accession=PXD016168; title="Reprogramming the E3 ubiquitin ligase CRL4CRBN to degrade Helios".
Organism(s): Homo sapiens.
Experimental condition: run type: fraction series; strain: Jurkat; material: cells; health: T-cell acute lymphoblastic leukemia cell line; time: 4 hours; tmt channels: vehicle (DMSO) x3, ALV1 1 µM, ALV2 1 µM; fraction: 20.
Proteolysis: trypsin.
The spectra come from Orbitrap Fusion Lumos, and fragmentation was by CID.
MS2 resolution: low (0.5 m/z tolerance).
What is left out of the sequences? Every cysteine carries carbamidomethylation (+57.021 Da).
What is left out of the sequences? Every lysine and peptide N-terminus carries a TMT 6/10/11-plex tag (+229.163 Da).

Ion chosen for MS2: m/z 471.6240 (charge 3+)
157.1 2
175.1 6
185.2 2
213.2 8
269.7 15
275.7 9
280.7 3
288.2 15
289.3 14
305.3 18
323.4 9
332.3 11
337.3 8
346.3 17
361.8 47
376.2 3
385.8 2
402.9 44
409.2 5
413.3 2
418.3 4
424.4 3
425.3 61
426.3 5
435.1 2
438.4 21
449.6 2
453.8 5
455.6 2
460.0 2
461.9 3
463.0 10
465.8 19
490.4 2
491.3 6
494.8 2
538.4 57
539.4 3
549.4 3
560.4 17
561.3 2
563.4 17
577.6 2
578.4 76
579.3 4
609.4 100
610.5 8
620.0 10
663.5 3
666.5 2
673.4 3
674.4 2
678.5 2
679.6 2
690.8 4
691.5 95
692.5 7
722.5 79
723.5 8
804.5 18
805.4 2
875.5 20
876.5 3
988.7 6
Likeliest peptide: FNSILALHLR
Estimated probability: 0.99
Mods: only the fixed ones; Formula: C63[13C]4H110N17[15N]O15; Explained intensity: 87%; Cleavages seen: 8 of 9; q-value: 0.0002; Source protein: Zinc finger protein 219 (ZNF219, Q9P2Y4); Neutral mass: 1411.850 Da; Order not shown by the fragments: F1-N2
Explained peaks: 175.1 -> y1 | 288.2 -> y2 | 425.3 -> y3 | 213.2 -> y3^2+ | 538.4 -> y4 | 269.7 -> y4^2+ | 609.4 -> y5 | 305.3 -> y5^2+ | 722.5 -> y6 | 361.8 -> y6^2+ | 418.3 -> y7^2+ | 461.9 -> y8^2+ | 491.3 -> b2 | 578.4 -> b3 | 691.5 -> b4 | 804.5 -> b5 | 402.9 -> b5^2+ | 875.5 -> b6 | 438.4 -> b6^2+ | 988.7 -> b7 | 494.8 -> b7^2+ | 563.4 -> b8^2+ | 620.0 -> b9^2+ | 560.4 -> b3-18 | 673.4 -> b4-18 | 346.3 -> y9^3+ or b4^2+ | 465.8 -> prec-18^3+ | 426.3 -> y3 iso1 | 539.4 -> y4 iso1 | 579.3 -> b3 iso1 | 610.5 -> y5 iso1 | 692.5 -> b4 iso1 | 723.5 -> y6 iso1 | 805.4 -> b5 iso1 | 876.5 -> b6 iso1